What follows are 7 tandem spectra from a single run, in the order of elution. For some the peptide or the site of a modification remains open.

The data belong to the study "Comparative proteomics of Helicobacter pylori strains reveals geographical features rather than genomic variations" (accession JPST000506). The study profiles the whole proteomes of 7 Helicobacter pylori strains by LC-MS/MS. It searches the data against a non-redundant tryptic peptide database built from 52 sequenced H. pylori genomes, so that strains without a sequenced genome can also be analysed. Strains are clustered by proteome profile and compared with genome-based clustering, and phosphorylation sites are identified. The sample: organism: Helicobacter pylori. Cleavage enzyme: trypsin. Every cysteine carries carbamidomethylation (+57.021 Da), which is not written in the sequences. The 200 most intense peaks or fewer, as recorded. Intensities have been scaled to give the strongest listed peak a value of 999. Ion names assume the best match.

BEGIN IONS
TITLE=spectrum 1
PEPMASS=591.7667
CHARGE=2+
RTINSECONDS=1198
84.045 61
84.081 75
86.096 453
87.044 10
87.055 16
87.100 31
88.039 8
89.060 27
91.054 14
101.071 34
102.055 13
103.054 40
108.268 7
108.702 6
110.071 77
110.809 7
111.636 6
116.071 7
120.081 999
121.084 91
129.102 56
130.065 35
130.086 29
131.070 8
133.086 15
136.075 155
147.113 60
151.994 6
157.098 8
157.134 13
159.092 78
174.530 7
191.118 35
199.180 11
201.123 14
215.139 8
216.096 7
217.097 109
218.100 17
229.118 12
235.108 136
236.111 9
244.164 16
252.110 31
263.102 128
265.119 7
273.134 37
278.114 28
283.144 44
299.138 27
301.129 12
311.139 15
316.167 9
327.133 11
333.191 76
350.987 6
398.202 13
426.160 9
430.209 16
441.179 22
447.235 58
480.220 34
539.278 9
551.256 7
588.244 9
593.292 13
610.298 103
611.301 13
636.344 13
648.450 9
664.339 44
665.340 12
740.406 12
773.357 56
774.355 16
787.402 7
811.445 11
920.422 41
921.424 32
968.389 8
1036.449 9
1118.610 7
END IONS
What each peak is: 84.081 (Imm-K-NH3), 87.055 (Imm-N), 88.039 (Imm-D), 120.081 (Imm-F), 121.084 (Imm-F isotope), 129.102 (y1-H2O+), 130.086 (y1-NH3+), 136.075 (Imm-Y), 147.113 (y1+), 159.092 (Imm-W), 235.108 (a2+), 236.111 (a2+ isotope), 263.102 (b2+), 273.134 (internal-NW-CO), 278.114 (internal-YN), 283.144 (internal-FY-CO), 299.138 (internal-YY-CO), 301.129 (internal-NW), 311.139 (internal-FY), 316.167 (y2-NH3+), 327.133 (internal-YY), 333.191 (y2+), 430.209 (y3-NH3+), 441.179 (internal-YYN), 447.235 (y3+), 588.244 (internal-FYYN), 610.298 (y4+), 611.301 (y4+ isotope), 773.357 (y5+), 774.355 (y5+ isotope), 920.422 (y6+), 921.424 (y6+ isotope)
Peptide call: FDFYYNWK
Chance of being right: 99%
Molecular formula: C61H71N11O14 | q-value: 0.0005

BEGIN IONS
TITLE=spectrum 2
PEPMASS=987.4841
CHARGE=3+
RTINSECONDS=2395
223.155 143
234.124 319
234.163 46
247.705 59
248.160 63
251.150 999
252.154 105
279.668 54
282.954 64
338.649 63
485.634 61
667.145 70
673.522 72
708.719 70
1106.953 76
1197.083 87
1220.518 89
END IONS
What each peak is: 223.155 (a2+), 248.160 (y2+), 251.150 (b2+), 252.154 (b2+ isotope)
Peptide call: LHPIDESLIKEEVTHSWYQYEDTK
Chance of being right: 60%

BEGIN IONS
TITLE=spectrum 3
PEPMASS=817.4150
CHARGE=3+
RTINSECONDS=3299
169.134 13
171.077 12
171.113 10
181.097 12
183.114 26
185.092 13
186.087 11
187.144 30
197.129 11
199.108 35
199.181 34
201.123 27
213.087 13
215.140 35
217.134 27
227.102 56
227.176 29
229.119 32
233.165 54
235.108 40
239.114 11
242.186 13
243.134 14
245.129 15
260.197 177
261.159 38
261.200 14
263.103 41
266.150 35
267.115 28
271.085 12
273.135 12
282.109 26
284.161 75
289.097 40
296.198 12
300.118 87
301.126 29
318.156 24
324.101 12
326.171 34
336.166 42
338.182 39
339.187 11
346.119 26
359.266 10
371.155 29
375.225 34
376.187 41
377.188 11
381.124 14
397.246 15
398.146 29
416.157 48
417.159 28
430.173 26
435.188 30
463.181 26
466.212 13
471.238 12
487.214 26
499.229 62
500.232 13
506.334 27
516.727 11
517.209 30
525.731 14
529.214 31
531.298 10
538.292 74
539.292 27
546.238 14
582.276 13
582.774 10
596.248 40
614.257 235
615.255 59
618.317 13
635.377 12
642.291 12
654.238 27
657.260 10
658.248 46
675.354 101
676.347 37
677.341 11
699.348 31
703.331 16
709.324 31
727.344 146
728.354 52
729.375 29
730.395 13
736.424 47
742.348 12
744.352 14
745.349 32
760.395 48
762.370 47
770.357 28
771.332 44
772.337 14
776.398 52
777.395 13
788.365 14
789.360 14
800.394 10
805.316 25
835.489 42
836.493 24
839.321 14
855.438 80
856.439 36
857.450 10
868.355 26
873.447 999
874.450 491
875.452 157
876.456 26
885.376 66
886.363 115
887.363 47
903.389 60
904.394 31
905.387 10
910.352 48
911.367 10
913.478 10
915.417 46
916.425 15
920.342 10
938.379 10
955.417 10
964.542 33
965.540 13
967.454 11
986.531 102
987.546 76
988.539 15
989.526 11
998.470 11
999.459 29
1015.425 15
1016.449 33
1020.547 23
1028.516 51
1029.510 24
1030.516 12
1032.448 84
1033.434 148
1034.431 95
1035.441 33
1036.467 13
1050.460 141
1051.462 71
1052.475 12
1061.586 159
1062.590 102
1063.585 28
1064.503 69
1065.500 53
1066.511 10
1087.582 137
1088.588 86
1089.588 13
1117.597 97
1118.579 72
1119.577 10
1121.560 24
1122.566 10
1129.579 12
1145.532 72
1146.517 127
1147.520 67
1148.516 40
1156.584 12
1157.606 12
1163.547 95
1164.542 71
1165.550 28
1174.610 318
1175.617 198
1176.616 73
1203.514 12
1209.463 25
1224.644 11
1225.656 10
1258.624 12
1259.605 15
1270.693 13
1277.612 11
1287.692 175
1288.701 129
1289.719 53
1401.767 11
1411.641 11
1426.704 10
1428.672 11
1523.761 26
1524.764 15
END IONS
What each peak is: 171.113 (internal-PT-CO), 181.097 (internal-PT-H2O), 183.114 (internal-IS-H2O), 187.144 (internal-TI-CO), 197.129 (internal-TI-H2O), 199.108 (internal-PT), 199.181 (internal-II-CO), 201.123 (internal-IS), 215.140 (internal-TI), 227.176 (internal-II), 229.119 (internal-LD), 233.165 (internal-FI-CO), 235.108 (internal-DF-CO), 239.114 (internal-TH), 242.186 (y2-H2O+), 243.134 (internal-EL), 260.197 (y2+), 261.159 (internal-FI), 261.200 (y2+ isotope), 263.103 (internal-DF), 271.085 (b2-H2O+), 289.097 (b2+), 318.156 (internal-PTH-H2O), 336.166 (internal-PTH), 338.182 (y5++), 375.225 (y3+), 376.187 (internal-LDF), 377.188 (internal-LDF isotope), 416.157 (internal-HYD), 417.159 (internal-HYD isotope), 499.229 (internal-PTHY), 500.232 (internal-PTHY isotope), 516.727 (b8-H2O++), 517.209 (internal-THYD), 525.731 (b8++), 529.214 (b4-NH3+), 538.292 (y4+), 539.292 (y4+ isotope), 546.238 (b4+), 582.276 (b9++), 582.774 (b9++ isotope), 614.257 (internal-PTHYD), 615.255 (internal-PTHYD isotope), 657.260 (b5-H2O+), 658.248 (b5-NH3+), 675.354 (y5+), 727.344 (internal-PTHYDL), 728.354 (internal-PTHYDL isotope), 770.357 (b6-H2O+), 771.332 (b6-NH3+), 772.337 (b6-NH3+ isotope), 776.398 (y6+), 777.395 (y6+ isotope), 788.365 (b6+), 855.438 (y7-H2O+), 856.439 (y7-H2O+ isotope), 873.447 (y7+), 874.450 (y7+ isotope), 875.452 (y7+ 2nd isotope), 876.456 (y7+ 3rd isotope), 885.376 (b7-H2O+), 886.363 (b7-NH3+), 887.363 (b7-NH3+ isotope), 903.389 (b7+), 904.394 (b7+ isotope), 986.531 (y8+), 1032.448 (b8-H2O+), 1033.434 (b8-NH3+), 1034.431 (b8-NH3+ isotope), 1035.441 (b8-NH3+ 2nd isotope), 1050.460 (b8+), 1051.462 (b8+ isotope), 1052.475 (b8+ 2nd isotope), 1087.582 (y9+), 1088.588 (y9+ isotope), 1089.588 (y9+ 2nd isotope), 1145.532 (b9-H2O+), 1146.517 (b9-NH3+), 1147.520 (b9-NH3+ isotope), 1148.516 (b9-NH3+ 2nd isotope), 1156.584 (y10-H2O+), 1157.606 (y10-NH3+), 1163.547 (b9+), 1164.542 (b9+ isotope), 1165.550 (b9+ 2nd isotope), 1174.610 (y10+), 1175.617 (y10+ isotope), 1176.616 (y10+ 2nd isotope), 1258.624 (b10-H2O+), 1259.605 (b10-NH3+), 1270.693 (y11-NH3+), 1287.692 (y11+), 1288.701 (y11+ isotope)
Peptide call: QCKEELDFIISTIPTHYDLK
Chance of being right: 99%
Molecular formula: C110H172N26O35S | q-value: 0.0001

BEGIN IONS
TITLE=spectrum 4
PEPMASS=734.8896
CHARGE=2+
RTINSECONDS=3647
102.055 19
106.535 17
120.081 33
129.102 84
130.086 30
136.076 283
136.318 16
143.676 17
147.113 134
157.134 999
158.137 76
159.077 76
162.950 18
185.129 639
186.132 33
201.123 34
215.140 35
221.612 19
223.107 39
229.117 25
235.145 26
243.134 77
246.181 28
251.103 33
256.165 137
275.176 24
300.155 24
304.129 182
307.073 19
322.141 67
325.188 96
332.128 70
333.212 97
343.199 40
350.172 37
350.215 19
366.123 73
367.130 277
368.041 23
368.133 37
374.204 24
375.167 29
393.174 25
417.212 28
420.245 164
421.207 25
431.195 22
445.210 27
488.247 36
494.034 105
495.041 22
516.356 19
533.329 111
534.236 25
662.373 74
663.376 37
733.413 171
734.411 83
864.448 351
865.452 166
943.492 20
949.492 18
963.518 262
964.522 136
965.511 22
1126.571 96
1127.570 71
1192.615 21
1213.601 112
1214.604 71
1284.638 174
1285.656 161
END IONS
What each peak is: 102.055 (Imm-E), 129.102 (y1-H2O+), 130.086 (y1-NH3+), 136.076 (Imm-Y), 147.113 (y1+), 157.134 (a2+), 158.137 (a2+ isotope), 159.077 (internal-AS), 185.129 (b2+), 186.132 (b2+ isotope), 201.123 (internal-IS), 215.140 (internal-EI-CO), 223.107 (internal-SY-CO), 243.134 (internal-EI), 246.181 (y2+), 251.103 (internal-SY), 256.165 (b3+), 304.129 (internal-ASY-H2O), 322.141 (internal-ASY), 325.188 (b4-H2O+), 332.128 (internal-MAE), 333.212 (y3+), 343.199 (b4+), 350.172 (internal-SYV), 420.245 (y4+), 421.207 (internal-ASYV), 431.195 (internal-VMAE), 445.210 (internal-MAEI), 488.247 (b5-H2O+), 533.329 (y5+), 662.373 (y6+), 663.376 (y6+ isotope), 864.448 (y8+), 865.452 (y8+ isotope), 963.518 (y9+), 964.522 (y9+ isotope), 1126.571 (y10+), 1127.570 (y10+ isotope), 1213.601 (y11+), 1214.604 (y11+ isotope), 1284.638 (y12+)
Peptide call: AIASYVMAEISSVK
Chance of being right: 50%
Could also be: AIASYVMAELSSVK [50%]
The sequence fits with Ile and with Leu.

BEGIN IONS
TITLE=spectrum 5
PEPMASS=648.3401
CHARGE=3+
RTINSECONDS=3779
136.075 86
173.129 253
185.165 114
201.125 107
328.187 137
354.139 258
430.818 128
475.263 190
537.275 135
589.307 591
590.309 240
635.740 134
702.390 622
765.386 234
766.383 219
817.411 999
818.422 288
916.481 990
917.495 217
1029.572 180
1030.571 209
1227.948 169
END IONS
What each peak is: 328.187 (internal-IVD), 354.139 (b3-H2O+), 475.263 (y4+), 589.307 (y5+), 590.309 (y5+ isotope), 702.390 (y6+), 765.386 (b7-H2O+), 766.383 (b7-H2O+ isotope), 817.411 (y7+), 916.481 (y8+), 1029.572 (y9+), 1030.571 (y9+ isotope)
Peptide call: ENQLANLMIVDLNAQTR
Chance of being right: 90%
Molecular formula: C81H139N25O28S | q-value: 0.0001 | Protein match: Probable dihydroorotase-like protein (pyrC', O25045) | Residues: 325-341 | Taxon: Helicobacter pylori

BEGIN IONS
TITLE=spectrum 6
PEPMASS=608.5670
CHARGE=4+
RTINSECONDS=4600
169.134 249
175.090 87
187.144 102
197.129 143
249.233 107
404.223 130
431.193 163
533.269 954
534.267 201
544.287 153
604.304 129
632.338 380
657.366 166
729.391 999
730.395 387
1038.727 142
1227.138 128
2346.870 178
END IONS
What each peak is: 169.134 (internal-PV-CO), 175.090 (a2+), 197.129 (internal-PV), 404.223 (y4+), 431.193 (b4+), 533.269 (y5+), 534.267 (y5+ isotope), 544.287 (b5+), 632.338 (y6+), 657.366 (b6+), 729.391 (y7+), 730.395 (y7+ isotope)
Peptide call: MALDLLGDENKIEFIPVEASAR
Chance of being right: 90%
Molecular formula: C107H175N27O35S | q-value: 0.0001

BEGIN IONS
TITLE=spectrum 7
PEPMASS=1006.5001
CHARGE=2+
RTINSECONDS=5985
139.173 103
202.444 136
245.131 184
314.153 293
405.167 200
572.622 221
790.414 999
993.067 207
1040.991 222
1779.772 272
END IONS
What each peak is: 245.131 (b2+), 405.167 (b3+), 790.414 (y7+)
Peptide call: MLCVFDIETIPSVSLCK
Chance of being right: 60%